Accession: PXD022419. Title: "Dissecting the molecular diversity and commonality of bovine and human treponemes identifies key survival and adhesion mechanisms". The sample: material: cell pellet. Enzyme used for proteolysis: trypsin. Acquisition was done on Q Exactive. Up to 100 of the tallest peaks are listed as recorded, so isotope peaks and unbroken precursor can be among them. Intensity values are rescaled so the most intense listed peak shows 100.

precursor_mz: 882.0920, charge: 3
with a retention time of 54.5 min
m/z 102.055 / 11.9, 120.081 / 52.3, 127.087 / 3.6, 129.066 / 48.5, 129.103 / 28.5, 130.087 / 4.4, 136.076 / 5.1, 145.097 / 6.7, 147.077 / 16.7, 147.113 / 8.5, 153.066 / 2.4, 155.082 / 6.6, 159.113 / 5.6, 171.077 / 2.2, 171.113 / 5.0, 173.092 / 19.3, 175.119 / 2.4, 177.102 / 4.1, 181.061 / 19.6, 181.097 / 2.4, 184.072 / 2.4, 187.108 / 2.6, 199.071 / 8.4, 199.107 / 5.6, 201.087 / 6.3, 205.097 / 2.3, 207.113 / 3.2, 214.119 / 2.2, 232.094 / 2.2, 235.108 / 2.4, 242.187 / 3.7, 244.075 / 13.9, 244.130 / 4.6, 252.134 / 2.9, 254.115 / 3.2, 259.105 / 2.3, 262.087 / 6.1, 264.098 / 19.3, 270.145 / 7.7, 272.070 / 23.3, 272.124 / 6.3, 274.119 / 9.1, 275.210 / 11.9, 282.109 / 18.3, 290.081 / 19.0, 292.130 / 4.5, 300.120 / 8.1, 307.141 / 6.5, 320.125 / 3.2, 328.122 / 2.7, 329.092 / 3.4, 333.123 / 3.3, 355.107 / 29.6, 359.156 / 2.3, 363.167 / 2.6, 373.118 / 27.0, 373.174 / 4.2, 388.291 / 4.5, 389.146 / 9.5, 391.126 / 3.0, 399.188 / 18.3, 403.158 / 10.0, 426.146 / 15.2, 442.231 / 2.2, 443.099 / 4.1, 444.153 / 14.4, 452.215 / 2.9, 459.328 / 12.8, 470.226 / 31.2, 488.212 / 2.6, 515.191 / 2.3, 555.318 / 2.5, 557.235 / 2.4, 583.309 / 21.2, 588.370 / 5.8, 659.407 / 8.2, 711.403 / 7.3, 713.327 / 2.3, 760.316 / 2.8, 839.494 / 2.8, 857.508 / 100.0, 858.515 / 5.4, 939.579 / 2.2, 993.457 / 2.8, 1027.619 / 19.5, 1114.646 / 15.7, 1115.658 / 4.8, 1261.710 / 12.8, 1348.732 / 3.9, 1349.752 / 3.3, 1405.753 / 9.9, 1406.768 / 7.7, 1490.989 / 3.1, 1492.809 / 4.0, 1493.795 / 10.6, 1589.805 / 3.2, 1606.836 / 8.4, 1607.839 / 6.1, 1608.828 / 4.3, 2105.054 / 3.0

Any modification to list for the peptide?
Yes: carbamidomethylation on C2.

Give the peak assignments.
147.113 y1, 275.210 y2, 388.291 y3, 459.328 y4, 588.370 y5, 659.407 y6, 857.508 y8, 1027.619 y10, 1114.646 y11, 1261.710 y12, 1348.732 y13, 1405.753 y14, 1492.809 y15, 1606.836 y16, 290.081 b2, 391.126 b3, 129.103 y1-H2O, 130.087 y1-NH3, 839.494 y8-H2O, 1589.805 y16-NH3, 272.070 b2-H2O, 373.118 b3-H2O, 444.153 b4-H2O, 515.191 b5-H2O, 102.055 a1, 262.087 a2, 145.097 int TA-CO, 155.082 int TA-H2O, 159.113 int SV-CO, 171.113 int GL, 173.092 int TA, 177.102 int GF-CO, 181.097 int PT-H2O, 187.108 int SV, 199.107 int PT, 201.087 int AE, 205.097 int GF, 207.113 int FS-CO, 214.119 int VN, 232.094 int SGS, 235.108 int FS, 242.187 int IK, 244.130 int TAA, 252.134 int PTA-H2O, 254.115 int AEA-H2O, 259.105 int NSG, 270.145 int PTA, 272.124 int AEA, 274.119 int GFS-H2O, 292.130 int GFS, 320.125 int DGF, 333.123 int C(+57.02)TA, 359.156 int TAAD, 373.174 int TAEA, 399.188 int PTAE, 470.226 int PTAEA, 583.309 int PTAEAI, 120.081 immonium F, 858.515 y8 isotope, 1115.658 y11 isotope, 1406.768 y14 isotope, 1607.839 y16 isotope

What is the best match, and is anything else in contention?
{"EC(+57.02)TAADGFSVNSGSFSGLPTAEAIKK": 0.99}